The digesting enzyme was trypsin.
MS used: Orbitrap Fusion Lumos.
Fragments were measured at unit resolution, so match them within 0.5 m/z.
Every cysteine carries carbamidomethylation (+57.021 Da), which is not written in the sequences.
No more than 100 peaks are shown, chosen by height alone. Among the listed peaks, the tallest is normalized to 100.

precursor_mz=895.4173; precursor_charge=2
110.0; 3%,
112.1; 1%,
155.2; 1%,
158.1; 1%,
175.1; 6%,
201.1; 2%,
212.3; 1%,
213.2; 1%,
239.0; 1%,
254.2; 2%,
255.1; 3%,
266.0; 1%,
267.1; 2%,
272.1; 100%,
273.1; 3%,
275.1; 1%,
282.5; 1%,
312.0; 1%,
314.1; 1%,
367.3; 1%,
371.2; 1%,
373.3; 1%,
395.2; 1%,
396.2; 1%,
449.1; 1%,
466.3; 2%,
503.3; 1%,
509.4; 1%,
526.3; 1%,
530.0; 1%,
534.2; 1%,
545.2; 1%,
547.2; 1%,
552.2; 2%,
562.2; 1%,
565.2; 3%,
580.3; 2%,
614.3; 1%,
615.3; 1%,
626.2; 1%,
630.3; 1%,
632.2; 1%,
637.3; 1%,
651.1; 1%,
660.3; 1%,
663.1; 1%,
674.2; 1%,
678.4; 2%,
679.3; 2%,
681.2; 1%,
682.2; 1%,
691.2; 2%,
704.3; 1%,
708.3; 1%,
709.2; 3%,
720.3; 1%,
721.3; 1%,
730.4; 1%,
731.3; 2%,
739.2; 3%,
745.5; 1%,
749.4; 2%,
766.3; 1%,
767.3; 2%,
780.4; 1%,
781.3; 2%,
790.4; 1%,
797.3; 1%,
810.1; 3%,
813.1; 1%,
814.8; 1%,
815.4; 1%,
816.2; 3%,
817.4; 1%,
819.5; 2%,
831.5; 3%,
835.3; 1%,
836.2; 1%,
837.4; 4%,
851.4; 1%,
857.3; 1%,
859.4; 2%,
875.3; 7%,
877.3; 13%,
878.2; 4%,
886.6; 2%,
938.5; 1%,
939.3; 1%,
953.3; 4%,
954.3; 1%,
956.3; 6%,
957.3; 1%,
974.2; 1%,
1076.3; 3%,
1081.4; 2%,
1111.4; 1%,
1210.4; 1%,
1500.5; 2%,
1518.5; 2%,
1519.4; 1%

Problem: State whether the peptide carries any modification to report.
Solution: None.

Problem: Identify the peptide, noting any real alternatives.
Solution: EAIEHEKHHYEDPR
Confidence in the match: 0.99

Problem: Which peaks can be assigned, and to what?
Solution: y_1 (175.1); y_2 (272.1); y_5 (679.3); y_6 (816.2); y_7 (953.3); y_8 (1081.4); b_2 (201.1); b_6 (709.2); b_7 (837.4); y_2-H2O (254.2); y_2-NH3 (255.1); b_8-H2O (956.3); a_5 (552.2); Imm-H (110.0); y_6 isotope (817.4); y_7 isotope (954.3); b_8-H2O isotope (957.3)

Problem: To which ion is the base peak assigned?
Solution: You are looking at y_2 at m/z 272.1, which corresponds to the last 2 residues (PR), charge 1+.

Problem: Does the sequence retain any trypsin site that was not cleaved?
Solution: 1 left uncut: after K7.

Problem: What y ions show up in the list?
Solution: y1, y2, y5, y6, y7 and y8.

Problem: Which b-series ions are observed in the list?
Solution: b2, b6 and b7.